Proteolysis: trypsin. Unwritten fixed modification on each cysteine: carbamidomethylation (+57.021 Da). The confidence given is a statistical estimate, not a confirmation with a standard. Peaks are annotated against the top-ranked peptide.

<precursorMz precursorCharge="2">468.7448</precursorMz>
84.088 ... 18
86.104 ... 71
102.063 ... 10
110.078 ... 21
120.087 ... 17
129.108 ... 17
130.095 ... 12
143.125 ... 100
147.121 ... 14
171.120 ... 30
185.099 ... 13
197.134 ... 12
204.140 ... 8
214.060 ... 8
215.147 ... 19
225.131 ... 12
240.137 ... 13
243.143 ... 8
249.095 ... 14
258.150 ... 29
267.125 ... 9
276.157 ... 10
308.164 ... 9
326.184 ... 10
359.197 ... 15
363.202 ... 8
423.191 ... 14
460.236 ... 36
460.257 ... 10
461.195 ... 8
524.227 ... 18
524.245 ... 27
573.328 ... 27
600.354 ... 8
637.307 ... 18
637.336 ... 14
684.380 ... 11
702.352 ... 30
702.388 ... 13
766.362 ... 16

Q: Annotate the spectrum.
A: 276.16 [y2], 423.19 [y3], 524.25 [y4], 637.34 [y5], 766.36 [y6], 258.15 [y2-H2O], 359.20 [y3-CH4SO], 573.33 [y5-CH4SO], 460.24 [precursor-NH3^2]

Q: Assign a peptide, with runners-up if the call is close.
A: GLELTM(+15.99)EK 0.99

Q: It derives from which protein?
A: Protein GrpE (grpE, P55970, Helicobacter pylori), residues 116 to 123.